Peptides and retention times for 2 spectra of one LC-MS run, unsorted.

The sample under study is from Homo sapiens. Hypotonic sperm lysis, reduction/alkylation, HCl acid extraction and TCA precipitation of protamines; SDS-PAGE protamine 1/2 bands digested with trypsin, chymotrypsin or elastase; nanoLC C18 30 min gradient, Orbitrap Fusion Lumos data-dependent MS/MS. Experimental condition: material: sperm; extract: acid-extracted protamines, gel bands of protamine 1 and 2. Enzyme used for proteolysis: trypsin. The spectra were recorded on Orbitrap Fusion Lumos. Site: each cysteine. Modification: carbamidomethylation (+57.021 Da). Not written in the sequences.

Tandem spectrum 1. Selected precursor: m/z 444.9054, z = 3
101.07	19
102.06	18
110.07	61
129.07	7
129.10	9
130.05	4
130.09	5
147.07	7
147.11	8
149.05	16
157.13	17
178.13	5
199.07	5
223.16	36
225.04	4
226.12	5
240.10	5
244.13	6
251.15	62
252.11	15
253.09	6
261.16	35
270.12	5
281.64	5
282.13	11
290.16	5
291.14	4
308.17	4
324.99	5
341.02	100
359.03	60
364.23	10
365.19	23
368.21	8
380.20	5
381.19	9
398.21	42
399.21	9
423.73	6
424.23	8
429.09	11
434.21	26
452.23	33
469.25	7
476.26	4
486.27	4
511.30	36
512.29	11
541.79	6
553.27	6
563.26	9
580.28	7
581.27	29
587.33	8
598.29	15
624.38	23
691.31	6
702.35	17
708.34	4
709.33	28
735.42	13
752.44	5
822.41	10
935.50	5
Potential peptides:
1. HLGGSQ[Deamidated]QLLHNK (99%)
Identified fragments: {"y1+": 147.11, "y2+": 261.16, "y3+": 398.21, "y4+": 511.30, "y5+": 624.38, "y6+": 752.44, "y10++": 541.79, "b2+": 251.15, "b4+": 365.19, "b5+": 452.23, "b6+": 581.27, "b6++": 291.14, "b7+": 709.33, "b8+": 822.41, "b9+": 935.50, "y1-H2O+": 129.10, "y1-NH3+": 130.09, "y2-NH3+": 244.13, "y3-H2O+": 380.20, "y3-NH3+": 381.19, "y6-NH3+": 735.42, "y6-NH3++": 368.21, "b3-H2O+": 290.16, "b5-H2O+": 434.21, "b6-H2O+": 563.26, "b6-H2O++": 282.13, "b7-H2O+": 691.31, "a2+": 223.16, "a5+": 424.23, "a6+": 553.27, "int HN": 252.11, "int LLH": 364.23, "immonium Q": 101.07, "immonium H": 110.07}
RT (min): 13.2

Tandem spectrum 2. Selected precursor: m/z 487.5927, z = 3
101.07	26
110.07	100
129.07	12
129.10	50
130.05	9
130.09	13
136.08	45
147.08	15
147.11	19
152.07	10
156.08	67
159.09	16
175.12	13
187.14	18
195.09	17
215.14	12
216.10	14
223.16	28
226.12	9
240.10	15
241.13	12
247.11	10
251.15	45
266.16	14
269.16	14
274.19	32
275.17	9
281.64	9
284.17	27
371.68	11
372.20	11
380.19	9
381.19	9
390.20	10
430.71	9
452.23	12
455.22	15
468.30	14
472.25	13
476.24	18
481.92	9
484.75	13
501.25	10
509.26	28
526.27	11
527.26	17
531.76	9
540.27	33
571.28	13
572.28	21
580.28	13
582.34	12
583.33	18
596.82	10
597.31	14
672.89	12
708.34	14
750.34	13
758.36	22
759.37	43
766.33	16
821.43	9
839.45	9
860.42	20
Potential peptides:
1. SQRHLGGSQQLLH (90%)
Identified fragments: {"y1+": 156.08, "y2+": 269.16, "y8+": 839.45, "b2+": 216.10, "b3+": 372.20, "b4+": 509.26, "b9++": 476.24, "b10++": 540.27, "b11++": 596.82, "y2-H2O+": 251.15, "y8-H2O+": 821.43, "b10-NH3++": 531.76, "precursor-NH3+++": 481.92, "immonium Q": 101.07, "immonium H": 110.07, "b11++ iso1": 597.31}
RT (min): 13.1